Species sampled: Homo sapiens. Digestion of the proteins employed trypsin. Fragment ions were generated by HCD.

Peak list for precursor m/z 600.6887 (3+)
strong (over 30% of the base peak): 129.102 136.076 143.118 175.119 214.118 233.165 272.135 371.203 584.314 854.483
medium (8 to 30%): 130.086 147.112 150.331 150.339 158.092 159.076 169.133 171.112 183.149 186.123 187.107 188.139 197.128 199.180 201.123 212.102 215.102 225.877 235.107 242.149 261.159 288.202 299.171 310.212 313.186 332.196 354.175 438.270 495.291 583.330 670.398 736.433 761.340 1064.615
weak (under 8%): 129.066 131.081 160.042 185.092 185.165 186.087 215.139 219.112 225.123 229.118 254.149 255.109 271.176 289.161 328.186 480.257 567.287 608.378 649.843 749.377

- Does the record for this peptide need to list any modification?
  Yes, it is modified: carbamidomethylation on the N-terminus.

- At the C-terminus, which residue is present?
  Arginine, symbol R.

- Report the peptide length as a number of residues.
  Residue count: 17.

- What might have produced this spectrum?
  (+57.02)-LQPVLQPLPSPGVGGKR (prob. 85%)

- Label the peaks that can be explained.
  143.12 (a1), 158.09 (y1-NH3), 171.11 (b1), 175.12 (y1), 214.12 (int GVG), 254.15 (int PGV), 271.18 (a2), 299.17 (b2), 310.21 (int PVL), 438.27 (int QPVL), 495.29 (b4), 608.38 (b5), 670.40 (y7), 736.43 (b6), 854.48 (y9), 1064.62 (y11)

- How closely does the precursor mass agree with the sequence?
  +1.4 ppm, based on a calculated m/z of 600.6879.

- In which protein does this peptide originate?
  Collagen alpha-3(VI) chain (COL6A3, P12111), residues 1216 to 1232.

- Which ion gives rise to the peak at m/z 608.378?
  Peak at m/z 608.378, assigned b5: the first 5 residues (LQPVL), charge 1+.